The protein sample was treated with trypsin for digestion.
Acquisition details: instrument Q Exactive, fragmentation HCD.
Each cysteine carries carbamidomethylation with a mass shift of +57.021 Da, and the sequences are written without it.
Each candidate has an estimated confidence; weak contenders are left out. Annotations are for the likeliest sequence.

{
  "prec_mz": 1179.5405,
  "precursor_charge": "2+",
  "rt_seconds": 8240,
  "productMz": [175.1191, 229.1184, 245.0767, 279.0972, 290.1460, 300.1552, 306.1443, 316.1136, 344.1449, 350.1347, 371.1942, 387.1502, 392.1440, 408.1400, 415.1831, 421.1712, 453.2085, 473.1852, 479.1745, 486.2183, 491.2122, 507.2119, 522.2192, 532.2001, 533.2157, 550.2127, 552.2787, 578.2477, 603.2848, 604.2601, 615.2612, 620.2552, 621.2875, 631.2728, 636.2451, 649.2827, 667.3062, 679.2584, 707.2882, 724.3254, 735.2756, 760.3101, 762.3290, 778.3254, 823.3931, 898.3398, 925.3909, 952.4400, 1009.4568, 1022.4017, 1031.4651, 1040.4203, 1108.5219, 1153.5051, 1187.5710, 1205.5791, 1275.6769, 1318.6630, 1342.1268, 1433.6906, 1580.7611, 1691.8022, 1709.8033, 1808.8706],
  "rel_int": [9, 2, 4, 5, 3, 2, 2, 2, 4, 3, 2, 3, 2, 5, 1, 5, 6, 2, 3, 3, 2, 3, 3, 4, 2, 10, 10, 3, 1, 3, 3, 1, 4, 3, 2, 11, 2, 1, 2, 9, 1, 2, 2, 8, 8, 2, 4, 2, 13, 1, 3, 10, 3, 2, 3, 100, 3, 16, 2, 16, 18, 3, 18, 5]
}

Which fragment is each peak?
175.1191 = y1 +R, 290.1460 = y2 +D, 453.2085 = y3 +Y, 552.2787 = y4 +V, 667.3062 = y5 +D, 724.3254 = y6 +G, 823.3931 = y7 +V, 952.4400 = y8 +E, 1009.4568 = y9 +G, 1108.5219 = y10 +V, 1205.5791 = y11 +P, 1318.6630 = y12 +I, 1433.6906 = y13 +D, 1580.7611 = y14 +F, 1709.8033 = y15 +E, 1808.8706 = y16 +V, 306.1443 = b3 +AAY, 421.1712 = b4 +D, 550.2127 = b5 +E, 649.2827 = b6 +V, 778.3254 = b7 +E, 925.3909 = b8 +F, 1040.4203 = b9 +D, 1153.5051 = b10 +I, 1187.5710 = y11-H2O, 532.2001 = b5-H2O, 631.2728 = b6-H2O, 760.3101 = b7-H2O, 1022.4017 = b9-H2O, 522.2192 = a5, 621.2875 = a6, 229.1184 = internal EV, 245.0767 = internal DE, 279.0972 = internal YD, 344.1449 = internal DEV, 350.1347 = internal AYD, 371.1942 = internal VGDV, 392.1440 = internal EFD, 408.1400 = internal YDE, 473.1852 = internal DEVE, 479.1745 = internal AYDE, 491.2122 = internal VEFD, 507.2119 = internal YDEV

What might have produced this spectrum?
1. AAYDEVEFDIPVGEVGDVYDR - 99%

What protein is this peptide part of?
NADH-quinone oxidoreductase subunit C/D 2 (nuoC2, O67335), residues 428 to 448.